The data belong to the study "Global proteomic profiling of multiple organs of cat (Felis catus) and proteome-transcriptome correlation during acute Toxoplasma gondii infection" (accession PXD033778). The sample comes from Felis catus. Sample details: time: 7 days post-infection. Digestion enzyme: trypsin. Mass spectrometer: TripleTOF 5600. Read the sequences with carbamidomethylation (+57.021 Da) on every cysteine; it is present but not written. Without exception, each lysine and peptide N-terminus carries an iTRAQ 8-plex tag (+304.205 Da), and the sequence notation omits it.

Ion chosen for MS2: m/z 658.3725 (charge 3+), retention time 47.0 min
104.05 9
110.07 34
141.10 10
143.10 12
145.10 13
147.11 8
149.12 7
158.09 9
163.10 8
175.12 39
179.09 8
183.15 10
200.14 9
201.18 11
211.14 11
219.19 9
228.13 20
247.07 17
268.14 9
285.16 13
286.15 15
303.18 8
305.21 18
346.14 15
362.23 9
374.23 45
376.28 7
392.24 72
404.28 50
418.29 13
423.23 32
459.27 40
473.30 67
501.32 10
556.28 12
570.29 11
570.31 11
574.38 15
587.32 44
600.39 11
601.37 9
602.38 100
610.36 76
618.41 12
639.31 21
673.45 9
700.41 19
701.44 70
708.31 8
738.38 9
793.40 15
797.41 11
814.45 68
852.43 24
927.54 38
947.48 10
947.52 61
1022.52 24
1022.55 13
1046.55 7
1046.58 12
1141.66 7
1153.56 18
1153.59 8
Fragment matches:
175.12: y1+
303.18: y2+
459.27: y4+
587.32: y5+
700.41: y6+
814.45: y7+
927.54: y8+
392.24: b1+
602.38: b3+
701.44: b4+
947.52: b6+
1046.58: b7+
158.09: y1-NH3+
286.15: y2-NH3+
570.31: y5-NH3+
797.41: y7-NH3+
1141.66: b8-H2O+
574.38: a3+
183.15: int PL-CO
200.14: int LN-CO
211.14: int PL
228.13: int LN
247.07: int MD
285.16: int QGV
346.14: int VMD
556.28: int PLVMD
104.05: M immonium
305.21: intact tag
First choice: SPLVMDVLNIQGVQR [99%]
Calculated monoisotopic mass: 1972.1082 Da
Mass error: -6.4 ppm
Explained intensity: 54%
Bonds covered: 11 of 14
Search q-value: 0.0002
Source protein: AAA+ ATPase domain-containing protein (DYNC1H1, A0ABI7XU61)
Protein positions: 1585-1599
Protein's organism: Felis catus
Residues whose order the peaks leave open: P2-L3, M5-D6, G12-V13